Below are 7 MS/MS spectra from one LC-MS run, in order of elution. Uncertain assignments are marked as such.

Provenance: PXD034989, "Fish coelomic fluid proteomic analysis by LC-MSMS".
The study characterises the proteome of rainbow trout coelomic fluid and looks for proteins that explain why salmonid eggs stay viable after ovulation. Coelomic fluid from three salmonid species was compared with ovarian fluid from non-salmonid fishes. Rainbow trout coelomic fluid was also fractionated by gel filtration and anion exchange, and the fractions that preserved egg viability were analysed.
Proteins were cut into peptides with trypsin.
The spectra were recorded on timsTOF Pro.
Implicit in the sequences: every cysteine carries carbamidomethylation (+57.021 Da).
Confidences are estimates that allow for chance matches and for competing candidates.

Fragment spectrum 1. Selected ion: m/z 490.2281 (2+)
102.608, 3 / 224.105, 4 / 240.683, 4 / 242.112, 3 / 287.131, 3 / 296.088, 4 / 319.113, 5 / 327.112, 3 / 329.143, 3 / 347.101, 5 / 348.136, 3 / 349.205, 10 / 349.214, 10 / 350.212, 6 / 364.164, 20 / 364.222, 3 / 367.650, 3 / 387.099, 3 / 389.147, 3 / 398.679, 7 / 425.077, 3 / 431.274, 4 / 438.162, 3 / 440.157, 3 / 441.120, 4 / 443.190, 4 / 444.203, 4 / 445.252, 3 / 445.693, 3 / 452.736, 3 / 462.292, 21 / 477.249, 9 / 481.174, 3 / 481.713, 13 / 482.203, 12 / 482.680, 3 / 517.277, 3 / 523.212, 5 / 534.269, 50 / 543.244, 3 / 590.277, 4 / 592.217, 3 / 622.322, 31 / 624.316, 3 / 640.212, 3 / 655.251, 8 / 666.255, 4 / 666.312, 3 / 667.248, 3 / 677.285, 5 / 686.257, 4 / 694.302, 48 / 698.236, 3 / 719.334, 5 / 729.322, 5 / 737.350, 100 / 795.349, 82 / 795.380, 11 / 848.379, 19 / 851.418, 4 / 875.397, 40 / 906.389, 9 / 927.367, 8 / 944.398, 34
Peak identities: 349.205 is y3+, 462.292 is y4+, 622.322 is y5+, 737.350 is y6+, 719.334 is y6-H2O+, 848.379 is y7-NH3+, 481.713 is prec-NH3++, 389.147 is internal DCL
Best hit: NQDCLTTK
Conf.: 0.95
Lower-ranked matches: n/a
Likely co-fragmented peptide: GQTCGLCGK/2 at m/z 490.72, with 364.164 is y3+, 477.249 is y4+, 534.269 is y5+, 694.302 is y6+, 795.349 is y7+

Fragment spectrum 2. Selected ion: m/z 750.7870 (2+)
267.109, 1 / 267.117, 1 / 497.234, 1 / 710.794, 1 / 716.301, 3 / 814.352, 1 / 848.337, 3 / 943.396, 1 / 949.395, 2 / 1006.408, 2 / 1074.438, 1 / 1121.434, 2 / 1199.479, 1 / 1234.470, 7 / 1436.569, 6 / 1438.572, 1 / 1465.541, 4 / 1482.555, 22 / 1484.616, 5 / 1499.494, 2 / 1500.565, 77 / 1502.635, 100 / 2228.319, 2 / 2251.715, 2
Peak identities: 814.352 is y7+, 943.396 is y8+, 1074.438 is y9+, 1234.470 is y10+, 267.109 is b2+, 1500.565 is prec+
Best hit: EHCMEM[+15.9949]NYGASR
Conf.: 0.90
Lower-ranked matches: n/a

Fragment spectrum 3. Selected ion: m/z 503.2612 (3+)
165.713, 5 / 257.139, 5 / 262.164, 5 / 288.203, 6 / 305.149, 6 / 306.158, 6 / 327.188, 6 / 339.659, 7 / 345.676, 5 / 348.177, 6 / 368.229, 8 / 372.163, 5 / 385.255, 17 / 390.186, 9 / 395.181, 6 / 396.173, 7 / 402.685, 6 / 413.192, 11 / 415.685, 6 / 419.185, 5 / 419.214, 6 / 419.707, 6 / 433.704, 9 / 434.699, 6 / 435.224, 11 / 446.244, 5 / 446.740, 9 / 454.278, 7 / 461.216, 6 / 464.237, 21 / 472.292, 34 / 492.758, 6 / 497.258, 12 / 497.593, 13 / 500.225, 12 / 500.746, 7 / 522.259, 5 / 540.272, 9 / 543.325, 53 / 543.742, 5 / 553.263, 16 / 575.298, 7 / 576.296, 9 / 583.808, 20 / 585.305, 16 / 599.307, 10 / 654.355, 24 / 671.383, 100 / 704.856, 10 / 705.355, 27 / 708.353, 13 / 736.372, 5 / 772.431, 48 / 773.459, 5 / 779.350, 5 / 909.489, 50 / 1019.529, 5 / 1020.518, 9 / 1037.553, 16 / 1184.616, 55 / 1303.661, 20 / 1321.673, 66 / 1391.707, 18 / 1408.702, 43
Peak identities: 288.203 is y2+, 385.255 is y3+, 472.292 is y4+, 543.325 is y5+, 671.383 is y6+, 772.431 is y7+, 909.489 is y8+, 1037.553 is y9+, 1184.616 is y10+, 1321.673 is y11+, 1408.702 is y12+, 704.856 is y12++, 368.229 is y3-NH3+, 454.278 is y4-H2O+, 654.355 is y6-NH3+, 327.188 is y6-H2O++, 446.244 is y8-H2O++, 1019.529 is y9-H2O+, 1020.518 is y9-NH3+, 583.808 is y10-H2O++, 1303.661 is y11-H2O+, 306.158 is b3-H2O+, 553.263 is b10-H2O++, 497.258 is prec-H2O+++, 497.593 is prec-NH3+++, 413.192 is internal HFQ, 500.225 is internal SHFQ
Best hit: VSHFQHTQASPLR
Conf.: 0.99
Lower-ranked matches: n/a

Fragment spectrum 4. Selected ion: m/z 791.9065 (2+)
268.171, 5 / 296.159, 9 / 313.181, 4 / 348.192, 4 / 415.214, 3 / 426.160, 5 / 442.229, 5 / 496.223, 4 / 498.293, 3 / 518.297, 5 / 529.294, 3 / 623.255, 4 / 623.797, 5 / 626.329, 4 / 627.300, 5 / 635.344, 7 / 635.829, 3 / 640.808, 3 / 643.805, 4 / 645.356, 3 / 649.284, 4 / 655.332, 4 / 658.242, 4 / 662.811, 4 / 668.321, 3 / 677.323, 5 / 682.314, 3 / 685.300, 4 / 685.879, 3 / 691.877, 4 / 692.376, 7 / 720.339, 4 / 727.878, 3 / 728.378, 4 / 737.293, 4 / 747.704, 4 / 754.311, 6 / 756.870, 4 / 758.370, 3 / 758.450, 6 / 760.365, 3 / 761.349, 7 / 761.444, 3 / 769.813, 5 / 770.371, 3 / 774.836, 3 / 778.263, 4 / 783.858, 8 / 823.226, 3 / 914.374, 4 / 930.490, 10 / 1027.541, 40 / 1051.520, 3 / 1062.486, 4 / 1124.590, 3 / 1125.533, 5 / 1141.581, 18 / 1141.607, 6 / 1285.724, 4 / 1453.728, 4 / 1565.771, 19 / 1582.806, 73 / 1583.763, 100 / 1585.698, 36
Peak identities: 645.356 is y5+, 758.450 is y6+, 930.490 is y8+, 1027.541 is y9+, 1141.581 is y10+, 442.229 is b4+, 296.159 is b3-H2O+, 1582.806 is prec+
Best hit: EAIQNPGDLQLQEK
Conf.: 0.90
Lower-ranked matches: n/a

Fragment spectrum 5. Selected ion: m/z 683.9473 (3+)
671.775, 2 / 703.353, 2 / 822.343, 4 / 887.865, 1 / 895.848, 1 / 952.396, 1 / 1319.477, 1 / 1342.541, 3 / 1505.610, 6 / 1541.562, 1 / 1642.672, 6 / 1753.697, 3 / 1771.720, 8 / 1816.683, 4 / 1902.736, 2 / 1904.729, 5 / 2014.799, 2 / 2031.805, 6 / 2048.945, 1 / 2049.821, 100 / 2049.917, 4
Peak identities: 703.353 is y6+, 1541.562 is b11+, 1816.683 is b13+
Best hit: YM[+15.9949]EHYYCFHGHQFSK
Conf.: 0.60
Lower-ranked matches: anything else, 0.40

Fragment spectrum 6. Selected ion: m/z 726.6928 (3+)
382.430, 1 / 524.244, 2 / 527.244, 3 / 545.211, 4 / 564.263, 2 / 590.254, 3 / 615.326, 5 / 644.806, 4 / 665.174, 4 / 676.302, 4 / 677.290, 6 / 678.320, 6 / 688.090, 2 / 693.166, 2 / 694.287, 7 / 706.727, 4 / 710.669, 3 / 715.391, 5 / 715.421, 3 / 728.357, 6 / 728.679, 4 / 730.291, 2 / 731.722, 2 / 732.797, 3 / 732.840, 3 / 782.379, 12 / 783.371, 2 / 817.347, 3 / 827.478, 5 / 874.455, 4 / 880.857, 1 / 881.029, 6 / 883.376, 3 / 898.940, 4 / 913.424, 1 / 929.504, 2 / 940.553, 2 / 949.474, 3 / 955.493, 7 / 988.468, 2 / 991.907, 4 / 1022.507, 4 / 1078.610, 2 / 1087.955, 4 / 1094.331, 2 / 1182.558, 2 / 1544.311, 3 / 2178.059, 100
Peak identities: 615.326 is y5+, 827.478 is y7+, 940.553 is y8+, 898.940 is y16++, 955.493 is y17++, 676.302 is b12++, 732.840 is b13++, 782.379 is b14++, 2178.059 is prec+
Best hit: HMISGACTENHILVPFSHK
Conf.: 0.90
Lower-ranked matches: n/a

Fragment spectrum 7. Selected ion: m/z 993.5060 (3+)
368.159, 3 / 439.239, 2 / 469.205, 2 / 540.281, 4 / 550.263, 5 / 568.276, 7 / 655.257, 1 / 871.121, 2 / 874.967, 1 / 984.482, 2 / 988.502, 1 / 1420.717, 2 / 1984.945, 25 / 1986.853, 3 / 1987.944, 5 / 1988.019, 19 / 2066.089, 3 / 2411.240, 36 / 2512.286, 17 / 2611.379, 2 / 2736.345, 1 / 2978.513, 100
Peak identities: 1420.717 is y13+, 874.967 is y16++, 2411.240 is y22+, 2512.286 is y23+, 871.121 is y24+++, 368.159 is b3+, 568.276 is b5+, 550.263 is b5-H2O+, 540.281 is a5+, 2978.513 is prec+
Best hit: YGFVTPFTSMVVTKPQGEDSQVAHKPK
Conf.: 0.60
Lower-ranked matches: anything else, 0.40